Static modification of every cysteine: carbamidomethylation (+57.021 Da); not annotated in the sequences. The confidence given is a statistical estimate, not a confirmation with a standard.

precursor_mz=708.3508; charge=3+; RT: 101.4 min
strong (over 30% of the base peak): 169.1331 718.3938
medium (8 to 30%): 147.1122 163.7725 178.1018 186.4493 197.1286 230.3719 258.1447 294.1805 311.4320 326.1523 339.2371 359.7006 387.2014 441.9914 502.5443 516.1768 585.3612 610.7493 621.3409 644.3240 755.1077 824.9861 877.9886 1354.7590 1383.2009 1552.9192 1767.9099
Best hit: EKFDAVELNTEEPPMVFK (prob. 0.90)
Modifications: none
Bonds covered: 6 of 17
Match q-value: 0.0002
Protein: Ubiquitin carboxyl-terminal hydrolase (USP14, A0A671Y160)
Protein positions: 13-30
Explained peaks:
y1 147.1122
y2 294.1805
y3++ 197.1286
y5 621.3409
y6 718.3938
y6++ 359.7006
b2 258.1447
b3-H2O 387.2014
internal PPM 326.1523

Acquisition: Species: Sparus aurata. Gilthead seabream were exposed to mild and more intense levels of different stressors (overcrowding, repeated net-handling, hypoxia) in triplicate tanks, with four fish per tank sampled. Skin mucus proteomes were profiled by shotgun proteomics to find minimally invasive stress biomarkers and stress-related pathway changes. Recorded for this sample: material: skin mucus; treatment: hypoxia. Digestion: trypsin. For these measurements the instrument was Q Exactive.